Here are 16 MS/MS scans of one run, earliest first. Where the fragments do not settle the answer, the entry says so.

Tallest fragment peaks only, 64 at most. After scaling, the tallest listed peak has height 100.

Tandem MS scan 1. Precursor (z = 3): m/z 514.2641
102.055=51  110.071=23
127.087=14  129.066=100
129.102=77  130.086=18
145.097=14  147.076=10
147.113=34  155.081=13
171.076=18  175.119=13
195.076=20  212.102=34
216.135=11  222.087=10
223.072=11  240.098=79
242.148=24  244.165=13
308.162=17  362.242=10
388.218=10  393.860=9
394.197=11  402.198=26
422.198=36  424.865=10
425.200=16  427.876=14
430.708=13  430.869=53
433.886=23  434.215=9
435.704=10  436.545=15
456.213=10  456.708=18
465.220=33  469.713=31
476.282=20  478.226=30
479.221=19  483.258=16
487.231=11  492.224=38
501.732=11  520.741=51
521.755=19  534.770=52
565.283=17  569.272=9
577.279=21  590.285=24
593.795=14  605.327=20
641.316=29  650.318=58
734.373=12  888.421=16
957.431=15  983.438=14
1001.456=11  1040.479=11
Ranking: {"MKKLGAPS(+79.97)ITC(+57.02)VR": "very weak, 20%", "MKKLGAPSIT(+79.97)C(+57.02)VR": "very weak, 10%"}
Assignments, assuming the first: y(1) at 175.119; y(3) at 434.215; y(7)++ at 456.708; y(8)++ at 492.224; y(9)++ at 520.741; y(10)++ at 577.279; y(11)++ at 641.316; y(8) at 983.438; y(9) at 1040.479

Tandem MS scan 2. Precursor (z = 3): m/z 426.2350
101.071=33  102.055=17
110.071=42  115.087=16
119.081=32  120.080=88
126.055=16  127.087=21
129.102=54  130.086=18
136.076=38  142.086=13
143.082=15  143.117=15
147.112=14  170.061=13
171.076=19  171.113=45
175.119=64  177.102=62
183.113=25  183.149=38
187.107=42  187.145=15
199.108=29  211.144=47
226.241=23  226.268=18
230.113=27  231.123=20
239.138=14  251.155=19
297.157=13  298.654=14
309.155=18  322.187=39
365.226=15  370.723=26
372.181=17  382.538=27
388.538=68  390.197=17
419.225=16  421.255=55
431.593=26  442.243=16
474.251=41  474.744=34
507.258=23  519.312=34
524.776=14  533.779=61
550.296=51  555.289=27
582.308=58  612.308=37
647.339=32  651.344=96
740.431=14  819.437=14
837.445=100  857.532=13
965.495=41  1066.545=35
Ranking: {"LPTQK(+58.01)TEVFR": "moderate, 75%"}
Assignments: imm Q at 101.071; imm E at 102.055; imm F at 120.080; int. PT-CO at 171.113; y(1) at 175.119; a(2) at 183.149; int. PT at 199.108; b(2) at 211.144; int. TQ at 230.113; y(2) at 322.187; y(9)+++ at 388.538; y(6)++ at 419.225; y(3) at 421.255; y(7)-H2O++ at 474.251; y(7)-NH3++ at 474.744; y(8)-H2O++ at 524.776; y(8)++ at 533.779; y(4) at 550.296; y(9)++ at 582.308; y(5) at 651.344; y(6)-H2O at 819.437; y(6) at 837.445; y(7) at 965.495; y(8) at 1066.545

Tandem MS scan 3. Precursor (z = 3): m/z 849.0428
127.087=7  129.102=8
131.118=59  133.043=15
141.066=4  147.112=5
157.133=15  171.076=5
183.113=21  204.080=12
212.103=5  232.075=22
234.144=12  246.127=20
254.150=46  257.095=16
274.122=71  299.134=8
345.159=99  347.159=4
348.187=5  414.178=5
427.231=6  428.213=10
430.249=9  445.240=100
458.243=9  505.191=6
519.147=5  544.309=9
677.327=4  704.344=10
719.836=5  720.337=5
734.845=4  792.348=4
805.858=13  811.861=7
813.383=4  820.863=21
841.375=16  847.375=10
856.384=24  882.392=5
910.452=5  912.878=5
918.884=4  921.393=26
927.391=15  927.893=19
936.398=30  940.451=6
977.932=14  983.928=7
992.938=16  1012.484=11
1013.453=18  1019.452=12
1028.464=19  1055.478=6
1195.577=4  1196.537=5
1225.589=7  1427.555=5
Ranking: {"S(+79.97)RLC(+57.02)ALC(+57.02)AGDDQGLDKC(+57.02)VPNSK as its M+1 isotope": "strong, 90%"}
Calculated mass: 2543.0968 Da; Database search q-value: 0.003
Assignments: y(1)-H2O at 129.102; imm C(cam) at 133.043; y(1) at 147.112; y(2) at 234.144; y(3) at 348.187; y(4)-H2O at 427.231; y(4)-NH3 at 428.213; y(4) at 445.240; y(5) at 544.309; y(6) at 704.344; y(16)++ at 882.392; b(12) at 1427.555

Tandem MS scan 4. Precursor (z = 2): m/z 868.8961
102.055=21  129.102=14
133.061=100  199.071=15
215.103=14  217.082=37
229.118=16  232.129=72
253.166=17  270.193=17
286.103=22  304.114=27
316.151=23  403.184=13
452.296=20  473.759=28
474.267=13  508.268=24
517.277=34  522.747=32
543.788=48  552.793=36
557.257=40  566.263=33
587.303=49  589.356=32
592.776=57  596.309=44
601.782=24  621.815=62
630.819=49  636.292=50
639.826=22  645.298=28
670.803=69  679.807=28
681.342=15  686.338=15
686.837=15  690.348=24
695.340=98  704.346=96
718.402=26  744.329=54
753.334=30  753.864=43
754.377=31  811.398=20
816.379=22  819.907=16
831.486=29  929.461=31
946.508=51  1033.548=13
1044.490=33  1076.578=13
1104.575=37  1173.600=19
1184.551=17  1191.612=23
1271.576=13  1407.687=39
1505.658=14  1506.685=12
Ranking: {"IRIS(+79.97)HELDSASSEVN": "very strong, 98%"}
Calculated mass: 1735.7778 Da; Precursor error: -0.1 ppm; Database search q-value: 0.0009
Assignments: imm E at 102.055; y(1) at 133.061; int. SE-H2O at 199.071; y(2)-NH3 at 215.103; int. SE at 217.082; int. LD at 229.118; y(2) at 232.129; b(2)-NH3 at 253.166; b(2) at 270.193; int. SSE-H2O at 286.103; int. SSE at 304.114; int. LDS at 316.151; int. SSEV at 403.184; b(4)-H3PO4 at 452.296; b(8)-H3PO4++ at 473.759; b(9)-H3PO4++ at 517.277; b(8)++ at 522.747; b(10)-H3PO4++ at 552.793; b(9)-H2O++ at 557.257; b(9)++ at 566.263; b(5)-H3PO4 at 589.356; b(10)-H2O++ at 592.776; b(11)-H3PO4++ at 596.309; b(10)++ at 601.782; b(11)-H2O++ at 636.292; b(12)-H3PO4++ at 639.826; b(11)++ at 645.298; b(12)-H2O++ at 679.807; b(13)-H3PO4++ at 704.346; b(6)-H3PO4 at 718.402; b(13)-H2O++ at 744.329; b(13)++ at 753.334; b(6) at 816.379; precursor-H3PO4++ at 819.907; b(7)-H3PO4 at 831.486; b(7) at 929.461; b(8)-H3PO4 at 946.508; b(9)-H3PO4 at 1033.548; b(8) at 1044.490; b(10)-H3PO4 at 1104.575; b(10)-H2O at 1184.551; b(11)-H3PO4 at 1191.612; b(11)-H2O at 1271.576; b(13)-H3PO4 at 1407.687; b(13) at 1505.658

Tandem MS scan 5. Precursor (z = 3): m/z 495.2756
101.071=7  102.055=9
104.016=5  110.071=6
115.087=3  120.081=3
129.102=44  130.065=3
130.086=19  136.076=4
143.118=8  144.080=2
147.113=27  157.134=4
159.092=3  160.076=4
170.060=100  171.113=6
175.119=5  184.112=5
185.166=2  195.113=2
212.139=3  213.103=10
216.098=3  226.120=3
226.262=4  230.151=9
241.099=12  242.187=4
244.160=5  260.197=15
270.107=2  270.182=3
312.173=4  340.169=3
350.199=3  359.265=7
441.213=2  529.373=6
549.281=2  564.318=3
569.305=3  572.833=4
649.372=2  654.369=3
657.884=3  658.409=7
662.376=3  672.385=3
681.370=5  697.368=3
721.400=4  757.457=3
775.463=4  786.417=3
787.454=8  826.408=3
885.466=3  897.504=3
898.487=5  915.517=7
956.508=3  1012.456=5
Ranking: not identified

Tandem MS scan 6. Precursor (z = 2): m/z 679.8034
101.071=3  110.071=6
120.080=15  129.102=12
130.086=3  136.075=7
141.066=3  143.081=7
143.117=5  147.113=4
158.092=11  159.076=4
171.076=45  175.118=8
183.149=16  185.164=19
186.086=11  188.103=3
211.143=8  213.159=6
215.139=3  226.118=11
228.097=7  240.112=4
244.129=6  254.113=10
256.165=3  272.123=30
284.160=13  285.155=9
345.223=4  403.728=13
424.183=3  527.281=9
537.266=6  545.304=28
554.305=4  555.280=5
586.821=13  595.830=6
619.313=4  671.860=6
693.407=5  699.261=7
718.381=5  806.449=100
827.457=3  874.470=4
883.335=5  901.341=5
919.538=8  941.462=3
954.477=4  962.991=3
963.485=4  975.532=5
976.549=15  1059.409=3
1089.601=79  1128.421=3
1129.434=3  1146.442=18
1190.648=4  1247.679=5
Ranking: {"LVSGTW(+15.99)GC(+57.02)FC(+57.02)R": "weak, 40%"}
Assignments: imm F at 120.080; y(1)-NH3 at 158.092; y(1) at 175.118; a(2) at 185.164; b(2) at 213.159; y(5) at 699.261; y(6) at 901.341; y(8) at 1059.409; y(9)-H2O at 1128.421; y(9)-H2O isotope at 1129.434; y(9) at 1146.442

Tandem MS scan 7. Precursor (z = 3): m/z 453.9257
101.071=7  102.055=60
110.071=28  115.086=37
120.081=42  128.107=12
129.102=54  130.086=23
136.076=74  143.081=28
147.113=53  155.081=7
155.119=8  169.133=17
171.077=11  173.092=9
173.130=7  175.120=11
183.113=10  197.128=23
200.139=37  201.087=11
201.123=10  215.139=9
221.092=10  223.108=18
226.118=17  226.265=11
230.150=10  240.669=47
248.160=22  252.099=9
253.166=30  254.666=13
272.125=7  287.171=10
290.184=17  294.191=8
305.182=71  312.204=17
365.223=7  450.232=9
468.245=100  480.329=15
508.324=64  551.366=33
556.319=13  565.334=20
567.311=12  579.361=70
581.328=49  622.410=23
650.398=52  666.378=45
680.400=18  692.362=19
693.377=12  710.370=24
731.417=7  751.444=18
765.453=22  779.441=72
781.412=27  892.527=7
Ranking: {"(+42.01)-LRPVAAEIYGTK": "strong, 85%"}
Calculated mass: 1358.7558 Da; Precursor error: -0.4 ppm; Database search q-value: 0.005
Assignments: imm E at 102.055; int. AA-CO at 115.086; a(1) at 128.107; y(1)-H2O at 129.102; y(1)-NH3 at 130.086; imm Y at 136.076; int. AA at 143.081; y(1) at 147.113; int. PV-CO at 169.133; int. AE-CO at 173.092; int. PV at 197.128; int. AE at 201.087; int. YG at 221.092; y(2)-H2O at 230.150; y(2) at 248.160; b(4)++ at 254.666; int. AAE at 272.125; y(3)-H2O at 287.171; b(5)++ at 290.184; b(2)-H2O at 294.191; y(3) at 305.182; b(2) at 312.204; y(4)-H2O at 450.232; y(4) at 468.245; a(4) at 480.329; b(4) at 508.324; a(5) at 551.366; b(5) at 579.361; y(5) at 581.328; b(6) at 650.398; y(6)-H2O at 692.362; y(6) at 710.370; a(7) at 751.444; b(7) at 779.441; y(7) at 781.412; b(8) at 892.527

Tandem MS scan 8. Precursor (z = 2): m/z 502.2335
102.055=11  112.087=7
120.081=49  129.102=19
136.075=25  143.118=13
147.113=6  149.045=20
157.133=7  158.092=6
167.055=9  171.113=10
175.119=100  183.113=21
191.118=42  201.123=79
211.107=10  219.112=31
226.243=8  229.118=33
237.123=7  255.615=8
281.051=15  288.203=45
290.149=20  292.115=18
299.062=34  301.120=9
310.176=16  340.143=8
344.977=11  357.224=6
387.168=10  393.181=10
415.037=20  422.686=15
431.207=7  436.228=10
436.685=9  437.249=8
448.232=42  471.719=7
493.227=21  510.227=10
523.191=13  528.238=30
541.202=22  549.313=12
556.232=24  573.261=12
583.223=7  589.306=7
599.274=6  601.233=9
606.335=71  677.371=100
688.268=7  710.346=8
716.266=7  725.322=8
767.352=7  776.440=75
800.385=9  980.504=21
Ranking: {"AFALEC(+57.02)IR with an aluminium ion in place of three protons (+23.958 Da) (unlocalised)": "strong, 90%"}
Assignments: imm R-NH3 at 112.087; imm F at 120.081; y(1)-NH3 at 158.092; y(1) at 175.119; a(2) at 191.118; b(2) at 219.112; y(2) at 288.203; b(3) at 290.149; y(4)-H2O++ at 292.115; y(4)++ at 301.120; y(6)++ at 393.181; y(3)-NH3 at 431.207; y(3) at 448.232; precursor-H2O++ at 493.227; a(5) at 528.238; b(5) at 556.232; y(4)-H2O at 583.223; y(4) at 601.233; a(6) at 688.268; b(6) at 716.266

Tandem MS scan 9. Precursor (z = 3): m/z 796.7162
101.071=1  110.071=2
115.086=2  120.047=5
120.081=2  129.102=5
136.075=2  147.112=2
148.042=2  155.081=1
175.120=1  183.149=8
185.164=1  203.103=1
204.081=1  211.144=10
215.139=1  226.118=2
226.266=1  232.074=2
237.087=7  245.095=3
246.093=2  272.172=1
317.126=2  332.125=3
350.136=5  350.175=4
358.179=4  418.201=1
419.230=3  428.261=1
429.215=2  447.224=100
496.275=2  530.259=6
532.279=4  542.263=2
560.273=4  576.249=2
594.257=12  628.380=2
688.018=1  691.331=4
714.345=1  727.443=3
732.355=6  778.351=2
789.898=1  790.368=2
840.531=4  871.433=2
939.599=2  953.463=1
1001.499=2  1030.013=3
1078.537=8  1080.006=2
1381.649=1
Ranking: {"AC(+57.02)PGPYYVYRLEGTPQC(+57.02)SLR as its M+1 isotope": "moderate, 80%"}
Assignments: imm Q at 101.071; imm Y at 136.075; y(1) at 175.120; a(2) at 204.081; b(2) at 232.074; y(13)++ at 789.898; precursor-H2O+++ at 790.368; y(14)++ at 871.433; y(16)++ at 1001.499; y(17)++ at 1030.013; y(18)++ at 1078.537

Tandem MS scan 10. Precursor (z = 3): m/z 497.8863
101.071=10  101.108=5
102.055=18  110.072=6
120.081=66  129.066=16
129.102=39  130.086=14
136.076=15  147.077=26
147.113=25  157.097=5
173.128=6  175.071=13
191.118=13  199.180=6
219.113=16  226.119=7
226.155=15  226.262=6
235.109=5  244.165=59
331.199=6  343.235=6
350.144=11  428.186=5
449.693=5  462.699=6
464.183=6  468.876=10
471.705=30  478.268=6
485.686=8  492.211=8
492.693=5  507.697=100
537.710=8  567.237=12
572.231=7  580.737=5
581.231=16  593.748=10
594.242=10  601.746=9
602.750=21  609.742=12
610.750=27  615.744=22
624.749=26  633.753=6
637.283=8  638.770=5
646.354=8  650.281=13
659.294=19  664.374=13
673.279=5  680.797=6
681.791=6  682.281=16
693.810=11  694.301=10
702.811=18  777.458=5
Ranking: {"SSLIC(+57.02)QATDFSPK + a calcium ion in place of two protons (+37.947 Da) (site open)": "strong, 90%"}
Assignments: imm Q at 101.071; imm K at 101.108; imm F at 120.081; y(1)-H2O at 129.102; y(1)-NH3 at 130.086; a(2) at 147.077; y(1) at 147.113; y(3)-H2O++ at 157.097; b(2) at 175.071; y(2)-H2O at 226.155; y(2) at 244.165; y(3) at 331.199; y(12)+++ at 468.876; y(4) at 478.268; precursor-NH3+++ at 492.211; y(10)-H2O++ at 593.748; y(10)-NH3++ at 594.242; y(10)++ at 602.750; y(11)++ at 659.294; y(12)-H2O++ at 693.810; y(12)-NH3++ at 694.301; y(12)++ at 702.811

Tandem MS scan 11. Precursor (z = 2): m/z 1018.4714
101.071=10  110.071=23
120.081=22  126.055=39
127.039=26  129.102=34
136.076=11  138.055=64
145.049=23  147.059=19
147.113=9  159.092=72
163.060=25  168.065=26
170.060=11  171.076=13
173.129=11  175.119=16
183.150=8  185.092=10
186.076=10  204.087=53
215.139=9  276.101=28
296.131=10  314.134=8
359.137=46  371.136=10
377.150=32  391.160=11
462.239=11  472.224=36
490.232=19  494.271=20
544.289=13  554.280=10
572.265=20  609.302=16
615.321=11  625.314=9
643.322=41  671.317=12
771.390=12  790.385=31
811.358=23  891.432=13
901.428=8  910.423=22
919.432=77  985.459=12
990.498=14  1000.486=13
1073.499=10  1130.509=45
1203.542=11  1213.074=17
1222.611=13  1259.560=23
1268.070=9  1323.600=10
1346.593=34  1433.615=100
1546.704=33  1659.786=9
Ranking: {"C(+71.04)TTLISSEGYVSDDYVGR": "moderate, 75%"}
Assignments: imm Y at 136.076; a(1) at 147.059; y(1) at 175.119; b(2) at 276.101; b(3)-H2O at 359.137; b(3) at 377.150; a(4) at 462.239; b(4)-H2O at 472.224; b(4) at 490.232; y(4) at 494.271; y(5) at 609.302; y(7) at 811.358; y(8) at 910.423; y(9) at 1073.499; y(10) at 1130.509; y(11) at 1259.560; y(12) at 1346.593; y(13) at 1433.615; y(14) at 1546.704; y(15) at 1659.786

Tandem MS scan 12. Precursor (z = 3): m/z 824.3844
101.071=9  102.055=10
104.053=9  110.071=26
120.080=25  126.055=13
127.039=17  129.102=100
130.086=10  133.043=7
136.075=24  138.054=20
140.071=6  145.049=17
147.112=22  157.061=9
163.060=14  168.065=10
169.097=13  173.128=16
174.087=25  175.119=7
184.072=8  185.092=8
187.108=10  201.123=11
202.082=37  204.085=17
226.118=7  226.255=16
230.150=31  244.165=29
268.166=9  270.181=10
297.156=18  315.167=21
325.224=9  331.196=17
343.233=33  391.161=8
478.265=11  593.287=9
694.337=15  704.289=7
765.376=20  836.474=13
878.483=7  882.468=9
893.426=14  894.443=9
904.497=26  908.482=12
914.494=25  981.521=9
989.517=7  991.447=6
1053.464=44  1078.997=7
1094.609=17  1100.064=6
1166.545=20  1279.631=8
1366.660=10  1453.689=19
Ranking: {"NSLSGDGNSK(+58.01)SSLIC(+57.02)QATDFSPK": "moderate, 65%"}
Assignments: imm Q at 101.071; imm F at 120.080; y(1)-H2O at 129.102; y(1)-NH3 at 130.086; imm C(cam) at 133.043; y(1) at 147.112; a(2) at 174.087; b(2)-H2O at 184.072; b(2) at 202.082; y(2) at 244.165; b(3) at 315.167; y(3) at 331.196; y(4) at 478.265; y(5) at 593.287; y(6) at 694.337; y(7) at 765.376; y(8) at 893.426; y(9) at 1053.464; y(20)++ at 1078.997; y(10) at 1166.545; y(11) at 1279.631; y(12) at 1366.660; y(13) at 1453.689

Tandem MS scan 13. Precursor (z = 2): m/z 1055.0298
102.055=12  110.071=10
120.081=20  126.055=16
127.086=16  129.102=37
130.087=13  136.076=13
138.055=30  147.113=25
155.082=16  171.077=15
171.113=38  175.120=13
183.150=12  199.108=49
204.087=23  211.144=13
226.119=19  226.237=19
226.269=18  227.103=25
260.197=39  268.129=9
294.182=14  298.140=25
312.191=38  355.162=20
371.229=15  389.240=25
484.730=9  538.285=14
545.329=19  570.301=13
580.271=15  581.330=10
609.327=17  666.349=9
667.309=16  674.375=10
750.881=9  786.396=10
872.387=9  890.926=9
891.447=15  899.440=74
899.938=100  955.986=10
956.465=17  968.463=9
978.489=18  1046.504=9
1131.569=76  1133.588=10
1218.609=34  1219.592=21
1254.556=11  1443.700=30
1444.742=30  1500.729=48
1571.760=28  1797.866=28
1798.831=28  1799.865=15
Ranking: {"TPLPEAGPQSPC(+57.02)SLEGVEIK": "very strong, 99%"}
Calculated mass: 2108.0460 Da; Precursor error: -0.4 ppm; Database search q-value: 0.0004
Assignments: imm E at 102.055; int. GP-CO at 127.086; y(1)-H2O at 129.102; y(1)-NH3 at 130.087; y(1) at 147.113; int. GP at 155.082; a(2) at 171.113; int. PL-CO at 183.150; b(2) at 199.108; int. PL at 211.144; int. PQ at 226.119; int. PE at 227.103; y(2) at 260.197; b(3)-H2O at 294.182; int. PEA at 298.140; b(3) at 312.191; int. PEAG at 355.162; y(3)-H2O at 371.229; y(3) at 389.240; b(5) at 538.285; y(5) at 545.329; int. PEAGPQ at 580.271; a(6) at 581.330; b(6) at 609.327; b(7) at 666.349; y(6) at 674.375; y(14)++ at 750.881; y(15)++ at 786.396; y(17)-NH3++ at 890.926; b(9) at 891.447; y(17)++ at 899.440; y(17)++ isotope at 899.938; y(18)++ at 955.986; b(10) at 978.489; precursor-NH3++ at 1046.504; y(10) at 1131.569; y(11) at 1218.609; y(13) at 1443.700; y(14) at 1500.729; y(15) at 1571.760; y(17) at 1797.866

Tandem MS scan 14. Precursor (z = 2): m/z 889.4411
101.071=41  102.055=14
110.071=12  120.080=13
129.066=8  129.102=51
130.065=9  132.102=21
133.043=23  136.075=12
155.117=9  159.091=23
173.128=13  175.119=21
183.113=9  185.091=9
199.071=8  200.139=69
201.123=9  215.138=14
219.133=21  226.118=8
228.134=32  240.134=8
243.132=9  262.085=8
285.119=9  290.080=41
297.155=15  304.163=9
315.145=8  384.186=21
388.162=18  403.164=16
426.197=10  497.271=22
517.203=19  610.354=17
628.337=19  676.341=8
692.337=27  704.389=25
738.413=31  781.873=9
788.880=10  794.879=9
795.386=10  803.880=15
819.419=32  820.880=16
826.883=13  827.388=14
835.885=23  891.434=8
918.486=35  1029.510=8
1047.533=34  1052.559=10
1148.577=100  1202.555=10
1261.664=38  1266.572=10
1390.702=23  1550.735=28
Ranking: {"NIC(+57.02)EITEVDSTLVER": "strong, 90%"}
Calculated mass: 1776.8564 Da; Precursor error: +6.3 ppm; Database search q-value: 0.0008
Assignments: imm E at 102.055; imm C(cam) at 133.043; y(1) at 175.119; a(2) at 200.139; b(2) at 228.134; y(2) at 304.163; b(3) at 388.162; int. IC(+57.02)E at 403.164; b(4) at 517.203; y(6) at 704.389; y(7) at 819.419; y(8) at 918.486; y(9)-H2O at 1029.510; y(9) at 1047.533; y(10) at 1148.577; y(11) at 1261.664; y(12) at 1390.702; y(13) at 1550.735

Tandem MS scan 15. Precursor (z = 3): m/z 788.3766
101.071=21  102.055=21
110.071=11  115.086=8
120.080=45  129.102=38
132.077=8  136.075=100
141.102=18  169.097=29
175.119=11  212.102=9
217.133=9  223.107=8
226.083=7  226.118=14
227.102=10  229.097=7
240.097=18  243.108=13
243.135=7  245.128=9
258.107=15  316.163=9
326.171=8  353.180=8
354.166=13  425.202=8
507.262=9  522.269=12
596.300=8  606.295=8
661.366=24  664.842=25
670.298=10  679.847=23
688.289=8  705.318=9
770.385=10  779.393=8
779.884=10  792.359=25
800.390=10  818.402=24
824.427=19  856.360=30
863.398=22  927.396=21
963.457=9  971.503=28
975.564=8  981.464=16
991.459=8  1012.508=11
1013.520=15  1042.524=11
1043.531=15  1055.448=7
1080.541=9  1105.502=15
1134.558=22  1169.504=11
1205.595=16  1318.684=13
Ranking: {"QQLDYGIYVINQAGESM(+15.99)FNR as its M+1 isotope": "very strong, 99%"}
Calculated mass: 2361.1059 Da; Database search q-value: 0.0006
Assignments: a(1) at 101.071; imm E at 102.055; imm F at 120.080; imm Y at 136.075; y(1) at 175.119; b(2)-NH3 at 240.097; int. AGE at 258.107; b(3)-NH3 at 353.180; y(5)-CH4SO at 606.295; y(5) at 670.298; b(6)-NH3 at 688.289; b(6) at 705.318; y(7)-CH4SO at 792.359; b(7)-H2O at 800.390; b(7) at 818.402; y(7) at 856.360; y(8)-CH4SO at 863.398; y(8) at 927.396; b(8)-H2O at 963.457; b(8) at 981.464; y(9)-CH4SO at 991.459; y(9) at 1055.448; b(9) at 1080.541; y(10)-CH4SO at 1105.502; y(10) at 1169.504

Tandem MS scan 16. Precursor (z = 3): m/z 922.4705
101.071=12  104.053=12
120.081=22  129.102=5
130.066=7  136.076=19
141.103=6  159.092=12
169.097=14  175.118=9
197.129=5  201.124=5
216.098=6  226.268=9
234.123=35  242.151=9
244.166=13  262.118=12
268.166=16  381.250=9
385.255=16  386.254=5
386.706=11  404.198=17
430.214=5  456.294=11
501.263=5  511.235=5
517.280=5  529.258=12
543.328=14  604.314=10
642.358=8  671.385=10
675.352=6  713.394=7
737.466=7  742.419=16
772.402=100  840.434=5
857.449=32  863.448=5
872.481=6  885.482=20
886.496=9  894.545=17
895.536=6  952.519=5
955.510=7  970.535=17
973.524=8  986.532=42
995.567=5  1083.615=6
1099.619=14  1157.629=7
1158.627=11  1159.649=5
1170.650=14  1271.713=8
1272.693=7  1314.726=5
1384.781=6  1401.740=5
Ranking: unidentified

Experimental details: Protein cleavage by trypsin. For these measurements the instrument was Orbitrap Exploris 480.